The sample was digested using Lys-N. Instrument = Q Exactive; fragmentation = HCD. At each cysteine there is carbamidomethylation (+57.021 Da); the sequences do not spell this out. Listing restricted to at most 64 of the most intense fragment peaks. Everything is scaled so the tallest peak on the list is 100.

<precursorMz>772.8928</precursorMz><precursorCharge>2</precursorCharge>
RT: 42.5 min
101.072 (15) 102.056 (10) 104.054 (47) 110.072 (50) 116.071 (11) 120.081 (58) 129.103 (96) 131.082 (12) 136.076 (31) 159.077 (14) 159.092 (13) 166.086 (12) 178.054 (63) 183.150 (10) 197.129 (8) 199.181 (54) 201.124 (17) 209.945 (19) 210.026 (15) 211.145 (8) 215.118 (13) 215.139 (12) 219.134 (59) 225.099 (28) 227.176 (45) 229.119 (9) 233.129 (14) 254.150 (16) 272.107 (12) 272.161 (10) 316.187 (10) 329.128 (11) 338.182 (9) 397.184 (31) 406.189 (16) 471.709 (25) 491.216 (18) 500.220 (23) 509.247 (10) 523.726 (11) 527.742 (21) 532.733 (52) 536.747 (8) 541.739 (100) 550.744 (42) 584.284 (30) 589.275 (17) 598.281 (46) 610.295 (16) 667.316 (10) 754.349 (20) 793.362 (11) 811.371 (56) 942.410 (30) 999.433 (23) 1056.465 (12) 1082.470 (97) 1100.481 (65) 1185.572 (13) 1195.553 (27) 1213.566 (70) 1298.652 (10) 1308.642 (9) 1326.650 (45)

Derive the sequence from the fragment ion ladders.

From precursor m/z 772.8928 and charge 2+, the neutral mass comes to 1543.771 Da.

b ladder (N-terminus first), start = proton (1.007):
b2 225.099: +224.092 = a gap consistent with H + S
b3 338.182: +113.083 = L/I
b ion 509.247: +171.065 = a gap consistent with G + N
b ion 610.295: +101.048 = T
b ion 667.316: +57.021 = G
b ion 754.349: +87.033 = S
b ion 811.371: +57.022 = G
b ion 942.410: +131.039 = M
b ion 999.433: +57.023 = G
b ion 1100.481: +101.048 = T
b ion 1213.566: +113.085 = L/I
b ion 1326.650: +113.084 = L/I
The last b ion falls 200.12 short of MH+ minus water, which corresponds to a gap consistent with L/I + S, or T + V

Putting the steps together: <gap 224.092>L<gap 171.065>TGSGMGTLL<gap 200.12>. This is not a full sequence. L = Leu or Ile.

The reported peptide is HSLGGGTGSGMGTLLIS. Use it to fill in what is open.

HS accounts for the 224.092 gap (calc. 224.091).
GGG accounts for the 171.065 gap (calc. 171.064).
IS accounts for the 200.12 gap (calc. 200.116).
Total: 1543.766 Da calculated, 1543.771 Da from the precursor.

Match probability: 0.99
Fragment assignments:
104.054 M immonium
110.072 H immonium
131.082 internal GT-CO
159.077 internal GT
197.129 internal TL-H2O
199.181 internal LL-CO
201.124 y2-H2O
215.139 internal TL
219.134 y2
225.099 b2
227.176 internal LL
254.150 internal GTL-H2O
272.161 internal GTL
338.182 b3
397.184 b10-H2O²⁺
406.189 b10²⁺
471.709 b11²⁺
491.216 b12-H2O²⁺
500.220 b12²⁺
509.247 b6
541.739 b13-H2O²⁺
550.744 b13²⁺
598.281 b14-H2O²⁺
610.295 b7
667.316 b8
754.349 b9
793.362 b10-H2O
811.371 b10
942.410 b11
999.433 b12
1082.470 b13-H2O
1100.481 b13
1185.572 a14
1195.553 b14-H2O
1213.566 b14
1298.652 a15
1308.642 b15-H2O
1326.650 b15